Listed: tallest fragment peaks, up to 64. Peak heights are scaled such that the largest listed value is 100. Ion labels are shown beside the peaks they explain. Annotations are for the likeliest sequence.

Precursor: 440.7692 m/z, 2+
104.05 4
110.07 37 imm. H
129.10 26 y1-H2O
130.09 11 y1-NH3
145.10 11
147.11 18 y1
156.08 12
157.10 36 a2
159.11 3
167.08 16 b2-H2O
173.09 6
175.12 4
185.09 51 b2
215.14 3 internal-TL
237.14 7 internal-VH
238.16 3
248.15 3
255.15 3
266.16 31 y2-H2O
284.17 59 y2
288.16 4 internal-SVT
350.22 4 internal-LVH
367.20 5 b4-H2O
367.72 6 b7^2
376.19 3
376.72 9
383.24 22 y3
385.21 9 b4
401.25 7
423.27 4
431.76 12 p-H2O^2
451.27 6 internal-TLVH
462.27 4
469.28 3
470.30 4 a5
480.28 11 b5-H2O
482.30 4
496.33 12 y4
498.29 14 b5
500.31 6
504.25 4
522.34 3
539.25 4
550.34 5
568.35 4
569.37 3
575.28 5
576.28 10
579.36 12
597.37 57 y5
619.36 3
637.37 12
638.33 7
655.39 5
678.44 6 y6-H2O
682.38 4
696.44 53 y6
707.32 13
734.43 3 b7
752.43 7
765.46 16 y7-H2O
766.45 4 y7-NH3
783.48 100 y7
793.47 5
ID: PSVTLVHK
Confidence: 0.99
Mods: none; Bonds covered: 7 of 7; From protein: isocitrate dehydrogenase (NADP(+)) (C3Y92_12950, A0A4P6HM41); Observed mass: 879.524 Da; Residues whose order the peaks leave open: none

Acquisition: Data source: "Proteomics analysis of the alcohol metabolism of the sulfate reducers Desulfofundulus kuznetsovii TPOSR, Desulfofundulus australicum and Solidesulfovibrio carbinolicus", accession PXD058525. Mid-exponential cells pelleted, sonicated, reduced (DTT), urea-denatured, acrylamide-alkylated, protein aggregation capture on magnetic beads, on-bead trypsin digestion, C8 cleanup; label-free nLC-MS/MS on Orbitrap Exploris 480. The sample: material: cells; genotype: wild type; treatment: electron donor: ethanol; dose: 20 mM; medium: sulfate basal medium with cobalt and vitamin B12; time: mid-exponential phase. Cleaved with trypsin. Data were collected with HCD fragmentation on Orbitrap Exploris 480.